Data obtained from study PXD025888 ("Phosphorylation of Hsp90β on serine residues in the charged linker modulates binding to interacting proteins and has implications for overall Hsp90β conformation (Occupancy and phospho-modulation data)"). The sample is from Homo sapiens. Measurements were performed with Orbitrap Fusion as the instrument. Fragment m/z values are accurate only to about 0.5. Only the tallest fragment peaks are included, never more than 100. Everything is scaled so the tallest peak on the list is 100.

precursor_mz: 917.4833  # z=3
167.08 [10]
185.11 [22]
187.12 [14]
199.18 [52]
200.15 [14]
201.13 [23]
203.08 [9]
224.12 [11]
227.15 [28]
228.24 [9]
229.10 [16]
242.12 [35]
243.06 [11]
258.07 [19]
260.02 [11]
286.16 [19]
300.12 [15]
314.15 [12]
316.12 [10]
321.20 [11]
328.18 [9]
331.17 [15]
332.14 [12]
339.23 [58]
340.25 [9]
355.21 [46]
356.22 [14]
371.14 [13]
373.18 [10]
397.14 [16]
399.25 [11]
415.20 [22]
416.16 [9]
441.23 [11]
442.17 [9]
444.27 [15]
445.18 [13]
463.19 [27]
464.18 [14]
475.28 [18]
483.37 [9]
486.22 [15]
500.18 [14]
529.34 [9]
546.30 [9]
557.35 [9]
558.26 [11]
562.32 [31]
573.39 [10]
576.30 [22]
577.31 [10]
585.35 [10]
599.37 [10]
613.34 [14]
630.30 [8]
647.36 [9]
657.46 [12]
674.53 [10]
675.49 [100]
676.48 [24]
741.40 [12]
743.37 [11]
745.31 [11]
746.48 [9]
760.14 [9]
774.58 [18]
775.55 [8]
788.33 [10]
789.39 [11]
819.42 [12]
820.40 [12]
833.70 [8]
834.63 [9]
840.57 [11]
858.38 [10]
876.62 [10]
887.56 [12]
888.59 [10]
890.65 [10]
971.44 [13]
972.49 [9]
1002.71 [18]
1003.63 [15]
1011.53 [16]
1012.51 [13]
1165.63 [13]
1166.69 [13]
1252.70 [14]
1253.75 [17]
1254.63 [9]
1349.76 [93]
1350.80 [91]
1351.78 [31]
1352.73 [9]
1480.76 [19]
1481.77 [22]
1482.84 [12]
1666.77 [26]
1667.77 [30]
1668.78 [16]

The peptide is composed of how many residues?
Its length is 25 residues.

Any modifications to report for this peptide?
The answer is yes: a heavy SILAC label on K22 and a heavy SILAC label on K25.

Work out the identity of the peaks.
  199.18 a2
  224.12 y2-18
  227.15 b2
  242.12 y2
  321.20 y3-18
  339.23 y3
  355.21 b3
  356.22 b3 M+1
  475.28 y4
  486.22 b4
  529.34 a5
  557.35 b5
  562.32 y5
  675.49 y6 or y12^2
  743.37 b7
  774.58 y7
  775.55 y7 M+1
  887.56 y8
  890.65 y16^2
  971.44 b9
  972.49 b9 M+1
  1002.71 y9
  1003.63 y9 M+1
  1165.63 y10
  1252.70 y11
  1349.76 y12
  1350.80 y12 M+1
  1480.76 y13
  1666.77 y15
  1667.77 y15 M+1

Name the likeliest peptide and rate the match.
ILQMAEGIDIGEMPSYDLVLSK(+8.01)PSK(+8.01) (confidence 0.99)